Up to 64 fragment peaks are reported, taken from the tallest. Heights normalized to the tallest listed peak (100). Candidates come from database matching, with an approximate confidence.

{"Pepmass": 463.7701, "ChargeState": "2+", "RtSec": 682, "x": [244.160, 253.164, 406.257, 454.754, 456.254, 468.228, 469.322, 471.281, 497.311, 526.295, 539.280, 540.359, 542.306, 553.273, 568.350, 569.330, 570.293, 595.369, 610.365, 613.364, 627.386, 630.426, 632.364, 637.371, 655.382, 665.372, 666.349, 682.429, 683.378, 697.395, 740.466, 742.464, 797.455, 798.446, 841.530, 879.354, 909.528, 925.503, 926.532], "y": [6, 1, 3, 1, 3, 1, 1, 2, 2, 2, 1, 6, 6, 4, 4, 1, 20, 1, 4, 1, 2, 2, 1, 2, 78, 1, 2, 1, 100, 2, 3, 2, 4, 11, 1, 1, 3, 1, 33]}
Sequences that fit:
#1 DAIRGGLPK - confident
Monoisotopic mass: 925.5345 Da
Precursor error: -9.6 ppm
Bond coverage: 6 of 8
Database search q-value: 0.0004
Protein: Ran GTPase-activating protein 1 (RANGAP1, P46060)
Residues: 286-294
Organism: Homo sapiens
Annotation:
244.160  y2
406.257  y8(2+)
454.754  prec-H2O(2+)
456.254  b4
471.281  y5
542.306  a6
553.273  b6-NH3
570.293  b6
610.365  y6-NH3
627.386  y6
655.382  a7
665.372  b7-H2O
666.349  b7-NH3
683.378  b7
740.466  y7
926.532  prec

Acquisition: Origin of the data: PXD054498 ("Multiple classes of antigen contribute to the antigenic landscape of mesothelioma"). The specimen is from Homo sapiens. Was there a digestion step? No, the peptides were measured without protease treatment. Instrument of acquisition: Bruker Daltonics timsTOF series.